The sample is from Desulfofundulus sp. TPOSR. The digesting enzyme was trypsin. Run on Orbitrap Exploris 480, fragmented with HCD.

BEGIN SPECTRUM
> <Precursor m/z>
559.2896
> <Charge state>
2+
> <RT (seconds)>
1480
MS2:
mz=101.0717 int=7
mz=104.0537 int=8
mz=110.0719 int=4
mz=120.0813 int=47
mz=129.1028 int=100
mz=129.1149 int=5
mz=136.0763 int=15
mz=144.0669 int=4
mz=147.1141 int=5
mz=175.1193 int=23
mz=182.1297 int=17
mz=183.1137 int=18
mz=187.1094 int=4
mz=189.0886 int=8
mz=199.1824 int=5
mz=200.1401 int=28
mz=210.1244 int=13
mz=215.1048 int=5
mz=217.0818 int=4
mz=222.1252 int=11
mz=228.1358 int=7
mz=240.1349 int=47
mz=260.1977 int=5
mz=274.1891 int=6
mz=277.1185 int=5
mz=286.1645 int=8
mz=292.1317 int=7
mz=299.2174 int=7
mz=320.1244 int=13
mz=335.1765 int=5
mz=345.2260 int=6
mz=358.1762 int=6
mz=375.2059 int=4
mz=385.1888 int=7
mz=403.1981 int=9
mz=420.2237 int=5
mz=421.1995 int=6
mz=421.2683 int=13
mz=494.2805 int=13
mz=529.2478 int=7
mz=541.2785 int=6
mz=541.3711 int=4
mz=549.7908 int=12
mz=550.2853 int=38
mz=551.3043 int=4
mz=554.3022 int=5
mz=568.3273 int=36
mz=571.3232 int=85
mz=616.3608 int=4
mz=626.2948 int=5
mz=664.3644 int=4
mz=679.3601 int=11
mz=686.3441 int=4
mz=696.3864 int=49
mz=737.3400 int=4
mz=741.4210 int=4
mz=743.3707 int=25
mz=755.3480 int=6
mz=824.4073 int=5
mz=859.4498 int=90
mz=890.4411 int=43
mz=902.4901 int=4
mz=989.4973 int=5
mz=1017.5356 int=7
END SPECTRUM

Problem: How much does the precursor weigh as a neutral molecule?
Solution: Mass (neutral) 1116.565 Da, computed as (m/z − 1.00728) × 2.

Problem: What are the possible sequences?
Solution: {"QVFGDPEGLR": "99%"}

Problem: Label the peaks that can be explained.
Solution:
* 101.0717 = a1
* 120.0813 = immonium F
* 129.1149 = immonium R
* 175.1193 = y1
* 200.1401 = a2
* 210.1244 = b2-18
* 228.1358 = b2
* 286.1645 = y5^2+
* 320.1244 = internal FGD
* 345.2260 = y3
* 358.1762 = b3-17
* 375.2059 = b3
* 529.2478 = b5-18
* 550.2853 = prec-18^2+
* 554.3022 = y5-17
* 571.3232 = y5
* 626.2948 = b6-18
* 686.3441 = y6
* 743.3707 = y7
* 755.3480 = b7-18
* 890.4411 = y8
* 989.4973 = y9

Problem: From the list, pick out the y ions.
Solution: y1, y3, y5, y6, y7, y8 and y9.

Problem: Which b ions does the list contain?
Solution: b2 and b3.